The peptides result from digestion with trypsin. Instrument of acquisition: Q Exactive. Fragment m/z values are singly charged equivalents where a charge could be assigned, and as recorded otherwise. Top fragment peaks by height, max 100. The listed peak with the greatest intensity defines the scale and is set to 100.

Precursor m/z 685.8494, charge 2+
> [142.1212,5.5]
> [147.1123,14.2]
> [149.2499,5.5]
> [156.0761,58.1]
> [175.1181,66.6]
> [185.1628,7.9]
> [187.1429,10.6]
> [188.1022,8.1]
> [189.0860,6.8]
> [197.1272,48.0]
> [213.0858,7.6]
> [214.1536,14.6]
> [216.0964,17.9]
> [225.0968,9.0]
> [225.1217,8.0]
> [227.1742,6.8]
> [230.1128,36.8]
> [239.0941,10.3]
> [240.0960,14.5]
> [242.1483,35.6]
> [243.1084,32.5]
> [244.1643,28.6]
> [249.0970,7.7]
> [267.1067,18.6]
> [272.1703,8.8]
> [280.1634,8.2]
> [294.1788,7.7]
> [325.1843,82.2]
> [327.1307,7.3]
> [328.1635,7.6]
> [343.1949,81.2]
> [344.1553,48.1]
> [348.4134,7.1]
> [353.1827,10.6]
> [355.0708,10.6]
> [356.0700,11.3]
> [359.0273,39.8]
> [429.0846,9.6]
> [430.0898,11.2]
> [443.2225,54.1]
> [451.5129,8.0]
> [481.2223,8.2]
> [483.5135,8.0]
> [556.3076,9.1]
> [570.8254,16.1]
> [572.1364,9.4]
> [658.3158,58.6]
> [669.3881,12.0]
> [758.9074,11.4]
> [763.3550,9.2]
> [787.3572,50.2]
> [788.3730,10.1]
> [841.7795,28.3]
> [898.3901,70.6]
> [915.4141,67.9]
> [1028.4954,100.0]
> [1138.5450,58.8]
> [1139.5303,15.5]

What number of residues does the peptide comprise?
Length: 12 residues.

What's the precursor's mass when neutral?
1369.684 Da, where the mass equals 2 times (m/z − 1.00728).

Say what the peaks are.
156.08 y1; 187.14 a2; 188.10 internal-SQ-CO; 189.09 internal-TS; 197.13 b2-H2O; 214.15 internal-QI-CO; 216.10 internal-SQ; 225.10 y2-H2O; 230.11 internal-TQ; 242.15 internal-QI; 243.11 y2; 325.18 b3-H2O; 343.19 b3; 344.16 y3; 443.22 y4; 658.32 y6; 787.36 y7; 898.39 y8-NH3; 915.41 y8; 1028.50 y9; 1138.55 y10-H2O; 1139.53 y10-NH3

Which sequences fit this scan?
LTQIQESQVTSH
Estimated confidence: confident

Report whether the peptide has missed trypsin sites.
No site was missed.

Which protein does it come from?
RNA polymerase-associated protein RTF1 homolog (RTF1, Q92541), residues 252 to 263.

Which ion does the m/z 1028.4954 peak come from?
The peak at m/z 1028.4954 comes from y9, that is, the last 9 residues (IQESQVTSH), charge 1+.

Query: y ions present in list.
y1, y2, y3, y4, y6, y7, y8 and y9.